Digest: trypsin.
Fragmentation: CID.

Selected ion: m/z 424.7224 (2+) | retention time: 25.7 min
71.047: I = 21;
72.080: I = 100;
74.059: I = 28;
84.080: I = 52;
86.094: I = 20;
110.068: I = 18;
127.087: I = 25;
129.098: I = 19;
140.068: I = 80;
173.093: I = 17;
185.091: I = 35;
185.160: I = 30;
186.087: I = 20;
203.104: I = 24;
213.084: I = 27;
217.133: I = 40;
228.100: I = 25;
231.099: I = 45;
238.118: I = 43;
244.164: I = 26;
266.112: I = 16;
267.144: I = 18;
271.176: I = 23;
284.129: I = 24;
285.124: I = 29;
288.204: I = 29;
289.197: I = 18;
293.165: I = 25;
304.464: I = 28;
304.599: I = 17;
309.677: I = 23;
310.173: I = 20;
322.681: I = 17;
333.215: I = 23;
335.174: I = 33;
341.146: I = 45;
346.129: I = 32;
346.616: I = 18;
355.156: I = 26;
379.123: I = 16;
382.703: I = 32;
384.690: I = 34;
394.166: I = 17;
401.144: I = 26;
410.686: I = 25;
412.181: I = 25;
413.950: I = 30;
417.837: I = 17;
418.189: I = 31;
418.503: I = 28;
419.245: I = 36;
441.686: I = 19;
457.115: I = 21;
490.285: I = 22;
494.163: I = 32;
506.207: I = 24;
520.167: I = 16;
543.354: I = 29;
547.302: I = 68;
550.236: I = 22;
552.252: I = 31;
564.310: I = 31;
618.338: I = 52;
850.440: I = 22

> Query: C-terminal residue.
That is arginine (R).

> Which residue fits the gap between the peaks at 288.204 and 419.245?
It works out to 131.041, which fits methionine (M) (residue mass 131.040).

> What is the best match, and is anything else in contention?
ETAGAMLR
Probability: 0.99

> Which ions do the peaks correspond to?
y2 288.204
y3 419.245
y4 490.285
y5 547.302
y6 618.338
y6^2 309.677
b2 231.099
y2-NH3 271.176
b2-H2O 213.084
b3-H2O 284.129
b4-H2O 341.146
b5-H2O 412.181
a2 203.104
imm(T) 74.059
imm(L/I) 86.094

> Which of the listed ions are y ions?
y2, y3, y4, y5 and y6.

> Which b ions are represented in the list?
b2.